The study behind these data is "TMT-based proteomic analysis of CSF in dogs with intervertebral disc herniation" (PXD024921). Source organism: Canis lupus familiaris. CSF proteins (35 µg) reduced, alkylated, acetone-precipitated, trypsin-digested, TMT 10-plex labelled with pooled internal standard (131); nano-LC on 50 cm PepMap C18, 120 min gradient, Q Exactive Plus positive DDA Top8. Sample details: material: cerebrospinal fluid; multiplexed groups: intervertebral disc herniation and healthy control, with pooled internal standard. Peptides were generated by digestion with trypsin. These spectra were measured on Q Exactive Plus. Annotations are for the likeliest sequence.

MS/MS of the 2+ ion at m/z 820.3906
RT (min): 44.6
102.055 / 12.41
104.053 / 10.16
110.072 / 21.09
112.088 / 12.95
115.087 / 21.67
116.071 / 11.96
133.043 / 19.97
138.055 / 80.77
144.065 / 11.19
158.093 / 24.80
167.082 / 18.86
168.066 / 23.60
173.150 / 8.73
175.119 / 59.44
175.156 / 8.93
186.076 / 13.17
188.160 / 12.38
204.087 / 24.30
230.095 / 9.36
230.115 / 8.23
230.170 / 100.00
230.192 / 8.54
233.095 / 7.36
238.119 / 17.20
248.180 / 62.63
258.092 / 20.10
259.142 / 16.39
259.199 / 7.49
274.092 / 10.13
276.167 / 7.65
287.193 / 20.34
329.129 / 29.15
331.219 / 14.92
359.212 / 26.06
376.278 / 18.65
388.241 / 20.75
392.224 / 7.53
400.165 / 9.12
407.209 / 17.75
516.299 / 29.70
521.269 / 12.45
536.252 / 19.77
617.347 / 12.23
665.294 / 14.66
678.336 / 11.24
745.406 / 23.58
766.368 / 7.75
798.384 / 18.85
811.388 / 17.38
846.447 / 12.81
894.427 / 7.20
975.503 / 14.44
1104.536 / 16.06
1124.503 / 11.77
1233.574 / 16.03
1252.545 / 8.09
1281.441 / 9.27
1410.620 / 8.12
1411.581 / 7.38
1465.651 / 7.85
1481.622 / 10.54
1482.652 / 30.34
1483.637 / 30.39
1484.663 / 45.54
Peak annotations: [(175.119, "y1 +R"), (276.167, "y2 +T"), (407.209, "y3 +M"), (536.252, "y4 +E"), (665.294, "y5 +E"), (1124.503, "y9"), (1252.545, "y10 +Q"), (287.193, "b1 +[TMT6plex]-G"), (388.241, "b2 +T"), (516.299, "b3 +Q"), (617.347, "b4 +T"), (745.406, "b5 +Q"), (846.447, "b6 +T"), (975.503, "b7 +E"), (1104.536, "b8 +E"), (1233.574, "b9 +E"), (1465.651, "b11 +MT"), (158.093, "y1-NH3"), (259.142, "y2-NH3"), (259.199, "a1"), (811.388, "precursor-H2O 2+"), (102.055, "imm(E)"), (104.053, "imm(M)"), (112.088, "imm(R-NH3)"), (230.170, "cleaved tag")]
Shortlist:
1) [TMT6plex]-GTQTQTEEEMTR, almost certain, 99%
Modifications: a TMT 6/10/11-plex tag on the N-terminus; Matched intensity: 42%; Cleavages seen: 11 of 11; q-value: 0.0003; Protein's organism: Canis lupus; Observed mass: 1638.767 Da; Order taken from the database: none